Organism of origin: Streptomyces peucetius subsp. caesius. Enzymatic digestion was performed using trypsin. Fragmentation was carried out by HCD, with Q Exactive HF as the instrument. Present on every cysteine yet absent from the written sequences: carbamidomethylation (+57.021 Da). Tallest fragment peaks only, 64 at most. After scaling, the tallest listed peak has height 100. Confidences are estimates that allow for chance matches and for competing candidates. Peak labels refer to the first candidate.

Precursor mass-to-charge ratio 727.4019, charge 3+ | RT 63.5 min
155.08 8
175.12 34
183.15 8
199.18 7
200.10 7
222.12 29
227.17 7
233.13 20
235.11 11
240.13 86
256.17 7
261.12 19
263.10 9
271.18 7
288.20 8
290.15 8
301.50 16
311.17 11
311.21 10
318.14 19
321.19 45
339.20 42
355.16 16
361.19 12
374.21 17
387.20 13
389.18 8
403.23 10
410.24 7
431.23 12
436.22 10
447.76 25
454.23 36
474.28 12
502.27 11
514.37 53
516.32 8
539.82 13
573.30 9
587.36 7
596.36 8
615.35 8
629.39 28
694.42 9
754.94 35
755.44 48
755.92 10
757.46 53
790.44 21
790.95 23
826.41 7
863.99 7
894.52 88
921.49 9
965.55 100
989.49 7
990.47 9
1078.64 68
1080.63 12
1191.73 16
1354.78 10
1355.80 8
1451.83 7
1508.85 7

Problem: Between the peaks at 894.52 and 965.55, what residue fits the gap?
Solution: gap=71.03; residue=alanine (A); residue mass=71.04

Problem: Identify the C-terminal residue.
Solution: Arginine [R].

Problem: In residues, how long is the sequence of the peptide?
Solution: 19 residues in total.

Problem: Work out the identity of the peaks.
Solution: 155.08 (GP internal), 175.12 (y1), 199.18 (LL-CO internal), 222.12 (b2-H2O), 227.17 (LL internal), 233.13 (PY-CO internal), 235.11 (DF-CO internal), 240.13 (b2), 261.12 (PY internal), 263.10 (DF internal), 271.18 (y2-NH3), 288.20 (y2), 311.21 (a3), 318.14 (GPY internal), 321.19 (b3-H2O), 339.20 (b3), 374.21 (PYL internal), 389.18 (AGPY internal), 431.23 (GPYL internal), 436.22 (b4-H2O), 447.76 (y7(2+)), 454.23 (b4), 474.28 (y8-H2O(2+)), 514.37 (y4), 539.82 (y9(2+)), 587.36 (y10-H2O(2+)), 596.36 (y10(2+)), 629.39 (y5), 754.94 (y13(2+)), 755.44 (y13(2+) M+1), 757.46 (y6), 790.44 (y14(2+)), 826.41 (b8), 863.99 (y15(2+)), 894.52 (y7), 921.49 (y16(2+)), 965.55 (y8), 989.49 (b9), 1078.64 (y9), 1191.73 (y10), 1354.78 (y11), 1451.83 (y12), 1508.85 (y13)

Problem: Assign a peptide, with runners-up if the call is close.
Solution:
- (pyro)-QKVDFAGPYLLAHQDLLIR | very high

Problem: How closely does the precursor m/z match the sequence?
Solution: Theoretical m/z 727.4003; mass error +2.2 ppm.